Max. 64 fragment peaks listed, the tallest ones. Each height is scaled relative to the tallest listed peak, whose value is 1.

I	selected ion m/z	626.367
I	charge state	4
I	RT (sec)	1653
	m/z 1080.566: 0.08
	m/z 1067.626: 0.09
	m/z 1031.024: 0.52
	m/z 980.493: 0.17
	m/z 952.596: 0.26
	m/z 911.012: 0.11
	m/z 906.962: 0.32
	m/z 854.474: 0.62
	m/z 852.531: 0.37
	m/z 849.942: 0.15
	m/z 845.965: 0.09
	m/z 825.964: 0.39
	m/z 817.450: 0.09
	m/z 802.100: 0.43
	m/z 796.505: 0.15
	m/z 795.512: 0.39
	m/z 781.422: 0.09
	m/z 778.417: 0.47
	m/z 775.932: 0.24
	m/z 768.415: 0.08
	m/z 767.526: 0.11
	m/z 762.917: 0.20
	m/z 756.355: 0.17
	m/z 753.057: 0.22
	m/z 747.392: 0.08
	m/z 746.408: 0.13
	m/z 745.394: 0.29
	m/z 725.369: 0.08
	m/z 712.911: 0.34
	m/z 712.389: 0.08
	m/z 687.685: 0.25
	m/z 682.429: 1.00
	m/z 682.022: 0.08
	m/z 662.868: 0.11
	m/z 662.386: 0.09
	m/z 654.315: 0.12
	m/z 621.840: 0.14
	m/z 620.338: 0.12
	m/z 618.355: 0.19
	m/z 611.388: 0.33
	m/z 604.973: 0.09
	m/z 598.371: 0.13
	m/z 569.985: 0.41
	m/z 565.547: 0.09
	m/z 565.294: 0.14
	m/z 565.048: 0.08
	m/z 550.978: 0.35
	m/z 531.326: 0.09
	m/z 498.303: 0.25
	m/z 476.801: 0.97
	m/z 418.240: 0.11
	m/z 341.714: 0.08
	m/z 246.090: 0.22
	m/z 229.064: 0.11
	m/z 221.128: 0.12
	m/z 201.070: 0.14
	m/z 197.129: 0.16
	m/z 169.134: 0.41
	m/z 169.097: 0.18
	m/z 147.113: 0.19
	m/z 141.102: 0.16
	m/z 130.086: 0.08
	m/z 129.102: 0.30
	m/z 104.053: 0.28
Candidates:
#1 DRLIIAIGPETQKDPTRPLQIK | secure, 99%
Mods: none | Elemental formula: C111H192N32O33 | Calculated monoisotopic mass: 2501.4330 Da | Cleavages seen: 10 of 21 | Protein match: Lipolytic protein G-D-S-L family (Amuc_0455, B2UNI1) | Position in protein: 288-309 | Species: Akkermansia muciniphila
Assigned peaks: b6 682.429, y8²⁺ 476.801, y15²⁺ 854.474, y15³⁺ 569.985, b7 795.512, y14²⁺ 825.964, b8 852.531, y14³⁺ 550.978, y12²⁺ 712.911, b5 611.388, y1-H2O 129.102, y8 952.596, b4 498.303, b14²⁺ 775.932, y1 147.113, y16²⁺ 911.012, y14-NH3²⁺ 817.450, y15-NH3²⁺ 845.965, y9 1067.626, y11²⁺ 662.386, b6²⁺ 341.714, y1-NH3 130.086

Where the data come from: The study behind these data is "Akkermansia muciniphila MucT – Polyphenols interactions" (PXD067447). Origin (species): Akkermansia muciniphila ATCC BAA-835. Conditions of this sample: strain: MucT (ATCC BAA-835); material: cells; medium: basal medium; treatment: vehicle control; time: 21 h. Proteins were subjected to digestion with trypsin. Instrument = Orbitrap Exploris 480; fragmentation = HCD.